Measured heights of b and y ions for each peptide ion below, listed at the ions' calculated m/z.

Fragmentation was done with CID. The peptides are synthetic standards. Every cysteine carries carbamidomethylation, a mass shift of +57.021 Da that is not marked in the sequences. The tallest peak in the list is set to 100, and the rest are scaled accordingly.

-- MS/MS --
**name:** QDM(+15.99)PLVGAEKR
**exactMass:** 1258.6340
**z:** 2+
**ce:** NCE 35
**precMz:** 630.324
Peak m/z & Relative intensity & label \\
244.0928 & 4 & b2 \\
303.2139 & 26 & y2 \\
330.1954 & 1 & y6 2+ \\
386.7374 & 1 & y7 2+ \\
391.1282 & 8 & b3 \\
432.2565 & 5 & y3 \\
435.2638 & 10 & y8 2+ \\
488.1810 & 1 & b4 \\
503.2936 & 4 & y4 \\
508.7815 & 100 & y9 2+ \\
543.2684 & 4 & b10 2+ \\
560.3151 & 52 & y5 \\
566.2950 & 11 & y10 2+ \\
601.2650 & 9 & b5 \\
659.3835 & 12 & y6 \\
700.3334 & 9 & b6 \\
757.3549 & 2 & b7 \\
772.4676 & 3 & y7 \\
828.3920 & 2 & b8 \\
869.5203 & 41 & y8 \\
957.4346 & 10 & b9 \\
1016.5557 & 11 & y9 \\
1085.5295 & 2 & b10 \\
1131.5826 & 4 & y10 \\

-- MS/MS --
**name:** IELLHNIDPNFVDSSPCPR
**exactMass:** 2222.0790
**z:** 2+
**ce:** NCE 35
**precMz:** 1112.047
Peak m/z & Relative intensity & label \\
356.2180 & 1 & b3 \\
432.2024 & 1 & y3 \\
469.3021 & 1 & b4 \\
529.2551 & 4 & y4 \\
606.3610 & 8 & b5 \\
616.2872 & 3 & y5 \\
703.3192 & 30 & y6 \\
703.3774 & 30 & b12 2+ \\
720.4039 & 11 & b6 \\
752.3484 & 1 & y13 2+ \\
804.4069 & 1 & b14 2+ \\
818.3461 & 7 & y7 \\
833.4880 & 15 & b7 \\
847.9229 & 1 & b15 2+ \\
877.8994 & 19 & y15 2+ \\
896.4492 & 1 & b16 2+ \\
917.4146 & 4 & y8 \\
934.4414 & 5 & y16 2+ \\
948.5149 & 64 & b8 \\
976.4645 & 1 & b17 2+ \\
990.9835 & 9 & y17 2+ \\
1024.9910 & 1 & b18 2+ \\
1045.5676 & 1 & b9 \\
1055.5048 & 1 & y18 2+ \\
1064.4829 & 3 & y9 \\
1159.6106 & 2 & b10 \\
1178.5259 & 2 & y10 \\
1275.5786 & 100 & y11 \\
1306.6790 & 2 & b11 \\
1390.6056 & 26 & y12 \\
1405.7474 & 4 & b12 \\
1503.6897 & 12 & y13 \\
1520.7744 & 15 & b13 \\
1607.8064 & 2 & b14 \\
1617.7325 & 16 & y14 \\
1694.8384 & 2 & b15 \\
1754.7915 & 5 & y15 \\
1791.8912 & 1 & b16 \\
1867.8756 & 1 & y16 \\
1951.9219 & 1 & b17 \\
1980.9596 & 1 & y17 \\

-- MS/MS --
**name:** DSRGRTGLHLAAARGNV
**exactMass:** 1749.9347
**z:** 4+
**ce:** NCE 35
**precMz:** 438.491
Peak m/z & Relative intensity & label \\
180.0873 & 1 & b3 2+ \\
203.0663 & 1 & b2 \\
225.1174 & 1 & b6 3+ \\
232.1292 & 1 & y2 \\
244.1245 & 1 & b7 3+ \\
286.6486 & 1 & b5 2+ \\
289.1506 & 1 & y3 \\
294.1666 & 1 & y6 2+ \\
327.5055 & 11 & b9 3+ \\
329.6852 & 3 & y7 2+ \\
341.2016 & 1 & y10 3+ \\
360.2087 & 1 & y11 3+ \\
365.2002 & 32 & b10 3+ \\
365.6832 & 32 & b7 2+ \\
386.2272 & 8 & y8 2+ \\
388.8793 & 35 & b11 3+ \\
393.8913 & 3 & y12 3+ \\
412.5583 & 8 & b12 3+ \\
416.1888 & 2 & b4 \\
422.2252 & 6 & b8 2+ \\
436.2373 & 1 & b13 3+ \\
445.2518 & 2 & y4 \\
445.9250 & 1 & y13 3+ \\
454.7567 & 1 & y9 2+ \\
464.9321 & 1 & y14 3+ \\
488.2710 & 2 & b14 3+ \\
490.7547 & 100 & b9 2+ \\
507.2782 & 3 & b15 3+ \\
511.2987 & 1 & y10 2+ \\
516.2889 & 11 & y5 \\
539.8094 & 3 & y11 2+ \\
545.9765 & 33 & y16 3+ \\
547.2967 & 12 & b10 2+ \\
572.2899 & 1 & b5 \\
582.8152 & 3 & b11 2+ \\
587.3260 & 49 & y6 \\
590.3333 & 2 & y12 2+ \\
618.3338 & 2 & b12 2+ \\
658.3631 & 30 & y7 \\
668.3839 & 1 & y13 2+ \\
673.3376 & 1 & b6 \\
730.3591 & 1 & b7 \\
760.4136 & 1 & b15 2+ \\
771.4471 & 2 & y8 \\

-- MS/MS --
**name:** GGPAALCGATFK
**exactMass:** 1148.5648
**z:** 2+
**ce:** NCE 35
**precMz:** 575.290
Peak m/z & Relative intensity & label \\
212.1030 & 5 & b3 \\
283.1401 & 18 & b4 \\
294.1812 & 18 & y2 \\
354.1772 & 44 & b5 \\
395.2289 & 46 & y3 \\
434.2233 & 1 & y8 2+ \\
466.2660 & 21 & y4 \\
467.2613 & 59 & b6 \\
469.7419 & 1 & y9 2+ \\
518.2682 & 100 & y10 2+ \\
523.2875 & 40 & y5 \\
546.7789 & 14 & y11 2+ \\
627.2919 & 29 & b7 \\
683.3181 & 85 & y6 \\
684.3134 & 22 & b8 \\
755.3505 & 34 & b9 \\
796.4022 & 100 & y7 \\
856.3982 & 19 & b10 \\
867.4393 & 53 & y8 \\
938.4764 & 6 & y9 \\
1003.4666 & 14 & b11 \\
1035.5292 & 1 & y10 \\

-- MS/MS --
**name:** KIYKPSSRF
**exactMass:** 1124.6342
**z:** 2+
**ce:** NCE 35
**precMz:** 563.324
Peak m/z & Relative intensity & label \\
166.0863 & 1 & y1 \\
242.1863 & 3 & b2 \\
315.7023 & 1 & b5 2+ \\
322.1874 & 2 & y2 \\
361.2032 & 3 & y6 2+ \\
405.2496 & 12 & b3 \\
409.2194 & 1 & y3 \\
442.7349 & 11 & y7 2+ \\
480.7849 & 15 & b8 2+ \\
496.2514 & 2 & y4 \\
499.2769 & 41 & y8 2+ \\
533.3446 & 32 & b4 \\
593.3042 & 100 & y5 \\
630.3973 & 1 & b5 \\
721.3992 & 18 & y6 \\
804.4614 & 1 & b7 \\
884.4625 & 57 & y7 \\
960.5625 & 2 & b8 \\
997.5466 & 10 & y8 \\

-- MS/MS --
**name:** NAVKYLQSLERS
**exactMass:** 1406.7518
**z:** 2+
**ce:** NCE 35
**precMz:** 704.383
Peak m/z & Relative intensity & label \\
262.1510 & 6 & y2 \\
285.1557 & 28 & b3 \\
345.2027 & 1 & b6 2+ \\
360.1878 & 1 & y6 2+ \\
391.1936 & 8 & y3 \\
409.2320 & 1 & b7 2+ \\
413.2507 & 2 & b4 \\
452.7480 & 1 & b8 2+ \\
498.2614 & 1 & y8 2+ \\
504.2776 & 8 & y4 \\
509.2900 & 1 & b9 2+ \\
562.3090 & 43 & y9 2+ \\
576.3140 & 15 & b5 \\
591.3097 & 28 & y5 \\
611.8431 & 42 & y10 2+ \\
647.3617 & 7 & y11 2+ \\
651.8619 & 30 & b11 2+ \\
689.3981 & 12 & b6 \\
719.3682 & 25 & y6 \\
817.4567 & 6 & b7 \\
832.4523 & 52 & y7 \\
904.4887 & 2 & b8 \\
995.5156 & 100 & y8 \\
1017.5728 & 3 & b9 \\
1123.6106 & 45 & y9 \\
1146.6154 & 3 & b10 \\
1222.6790 & 4 & y10 \\
1293.7162 & 1 & y11 \\

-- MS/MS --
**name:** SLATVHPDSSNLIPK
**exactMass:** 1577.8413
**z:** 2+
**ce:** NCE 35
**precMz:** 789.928
Peak m/z & Relative intensity & label \\
244.1656 & 16 & y2 \\
272.1605 & 1 & b3 \\
357.2496 & 3 & y3 \\
373.2082 & 2 & b4 \\
379.7240 & 1 & y7 2+ \\
411.2112 & 1 & b8 2+ \\
437.2375 & 1 & y8 2+ \\
470.3337 & 1 & y4 \\
472.2766 & 3 & b5 \\
485.7638 & 2 & y9 2+ \\
498.2433 & 1 & b10 2+ \\
554.2933 & 13 & y10 2+ \\
555.2647 & 2 & b11 2+ \\
584.3766 & 1 & y5 \\
603.8275 & 10 & y11 2+ \\
609.3355 & 30 & b6 \\
611.8068 & 8 & b12 2+ \\
654.3513 & 10 & y12 2+ \\
671.4086 & 1 & y6 \\
689.8699 & 13 & y13 2+ \\
706.3882 & 1 & b7 \\
716.8752 & 2 & b14 2+ \\
746.4119 & 2 & y14 2+ \\
758.4407 & 17 & y7 \\
821.4152 & 4 & b8 \\
873.4677 & 3 & y8 \\
908.4472 & 1 & b9 \\
970.5204 & 73 & y9 \\
995.4792 & 1 & b10 \\
1107.5793 & 45 & y10 \\
1109.5222 & 5 & b11 \\
1206.6477 & 5 & y11 \\
1222.6062 & 14 & b12 \\
1307.6954 & 3 & y12 \\
1335.6903 & 100 & b13 \\
1378.7325 & 1 & y13 \\
1432.7430 & 1 & b14 \\